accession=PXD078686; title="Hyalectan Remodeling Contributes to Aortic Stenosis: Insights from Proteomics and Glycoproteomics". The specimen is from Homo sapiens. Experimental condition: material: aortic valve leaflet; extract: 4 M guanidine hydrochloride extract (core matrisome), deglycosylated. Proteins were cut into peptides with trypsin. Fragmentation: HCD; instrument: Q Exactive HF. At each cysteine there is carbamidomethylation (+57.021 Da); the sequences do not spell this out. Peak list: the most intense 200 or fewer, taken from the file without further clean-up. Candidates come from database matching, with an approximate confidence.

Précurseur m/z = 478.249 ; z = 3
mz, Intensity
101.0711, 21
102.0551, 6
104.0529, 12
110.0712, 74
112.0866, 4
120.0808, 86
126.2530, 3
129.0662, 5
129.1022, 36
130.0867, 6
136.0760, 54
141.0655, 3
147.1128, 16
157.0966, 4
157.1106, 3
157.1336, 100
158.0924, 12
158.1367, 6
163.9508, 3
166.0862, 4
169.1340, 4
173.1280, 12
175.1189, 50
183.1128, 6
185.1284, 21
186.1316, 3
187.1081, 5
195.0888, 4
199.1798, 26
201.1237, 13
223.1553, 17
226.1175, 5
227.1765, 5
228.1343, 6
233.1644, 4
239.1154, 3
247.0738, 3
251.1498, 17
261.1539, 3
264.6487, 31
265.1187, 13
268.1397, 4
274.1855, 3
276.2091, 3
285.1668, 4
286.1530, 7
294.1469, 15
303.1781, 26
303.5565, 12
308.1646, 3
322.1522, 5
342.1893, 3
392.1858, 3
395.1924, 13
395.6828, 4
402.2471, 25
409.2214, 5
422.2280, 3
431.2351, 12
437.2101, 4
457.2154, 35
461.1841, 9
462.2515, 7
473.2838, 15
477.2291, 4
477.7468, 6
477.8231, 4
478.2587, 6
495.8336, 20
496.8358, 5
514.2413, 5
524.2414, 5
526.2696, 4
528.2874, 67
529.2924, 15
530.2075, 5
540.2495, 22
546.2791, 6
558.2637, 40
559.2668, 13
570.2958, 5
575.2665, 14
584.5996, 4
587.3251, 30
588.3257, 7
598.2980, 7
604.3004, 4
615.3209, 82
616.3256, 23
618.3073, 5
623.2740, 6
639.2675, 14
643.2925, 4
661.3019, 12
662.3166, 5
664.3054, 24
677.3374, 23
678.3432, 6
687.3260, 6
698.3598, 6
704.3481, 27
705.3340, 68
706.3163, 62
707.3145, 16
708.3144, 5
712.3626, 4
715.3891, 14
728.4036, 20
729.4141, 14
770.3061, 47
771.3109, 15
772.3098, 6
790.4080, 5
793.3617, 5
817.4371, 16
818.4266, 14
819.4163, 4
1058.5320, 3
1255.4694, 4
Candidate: RNAN(+0.98)TFISPQQR - probable, 95%
PTMs: deamidation on N4; Calculated mass: 1431.7219 Da; Share of listed intensity explained: 39%; Bond coverage: 9 of 11; From protein: Matrix Gla protein (MGP, P08493); Taxon: Homo sapiens
Peak assignments:
101.0711,Imm-Q
112.0866,Imm-R-NH3
120.0808,Imm-F
158.0924,y1-NH3
175.1189,y1
264.6487,y4++
285.1668,y2-H2O
286.1530,y2-NH3
303.1781,y2
308.1646,y5++
342.1893,b3
431.2351,y3
457.2154,b4
528.2874,y4
529.2924,y4 isotope
540.2495,b5-H2O
546.2791,y9++
558.2637,b5
559.2668,b5 isotope
598.2980,y5-NH3
615.3209,y5
616.3256,y5 isotope
677.3374,a6
678.3432,a6 isotope
687.3260,b6-H2O
705.3340,b6
728.4036,y6